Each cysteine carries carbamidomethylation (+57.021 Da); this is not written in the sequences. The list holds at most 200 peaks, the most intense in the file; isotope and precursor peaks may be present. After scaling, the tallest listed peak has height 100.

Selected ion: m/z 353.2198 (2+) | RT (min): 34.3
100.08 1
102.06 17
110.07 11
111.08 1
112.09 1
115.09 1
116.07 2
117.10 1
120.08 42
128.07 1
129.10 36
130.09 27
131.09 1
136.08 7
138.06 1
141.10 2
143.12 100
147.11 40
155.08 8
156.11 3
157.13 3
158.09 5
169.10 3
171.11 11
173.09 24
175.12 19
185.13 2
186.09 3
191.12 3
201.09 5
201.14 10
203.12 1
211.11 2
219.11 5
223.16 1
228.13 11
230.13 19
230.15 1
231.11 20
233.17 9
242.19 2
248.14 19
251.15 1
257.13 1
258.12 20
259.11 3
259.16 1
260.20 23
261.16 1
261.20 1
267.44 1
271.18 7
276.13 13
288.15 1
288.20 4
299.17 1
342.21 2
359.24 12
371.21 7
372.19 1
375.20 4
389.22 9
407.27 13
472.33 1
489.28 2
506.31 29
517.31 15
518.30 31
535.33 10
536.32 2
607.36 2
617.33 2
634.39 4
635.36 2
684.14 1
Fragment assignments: 147.11 -> y1 +K | 260.20 -> y2 +I | 407.27 -> y3 +F | 535.33 -> y5 +AG | 171.11 -> b2 +VA | 299.17 -> b4 +AG | 129.10 -> y1-H2O | 130.09 -> y1-NH3 | 242.19 -> y2-H2O | 518.30 -> y5-NH3 | 143.12 -> a2 | 271.18 -> a4 | 233.17 -> internal FI-CO | 261.16 -> internal FI | 276.13 -> internal AGF | 389.22 -> internal AGFI | 120.08 -> imm F | 131.09 -> y1-NH3 iso1 | 261.20 -> y2 iso1
Best candidate: VAAGFIK
Probability correct: 85%
Mods: none; Chemical formula: C34H56N8O8; Precursor error: +4.2 ppm; Bond coverage: 4 of 6; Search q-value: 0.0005; Protein match: UDP-N-acetylglucosamine--N-acetylmuramyl-(pentapeptide) pyrophosphoryl-undecaprenol N-acetylglucosamine transferase (murG, A0A0B7GZQ4); Residues: 77-83; Stretches of unproven order: V1-A2, A3-G4

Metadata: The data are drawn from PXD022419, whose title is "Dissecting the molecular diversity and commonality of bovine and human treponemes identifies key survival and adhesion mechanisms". Protease used: trypsin. Recorded on Q Exactive.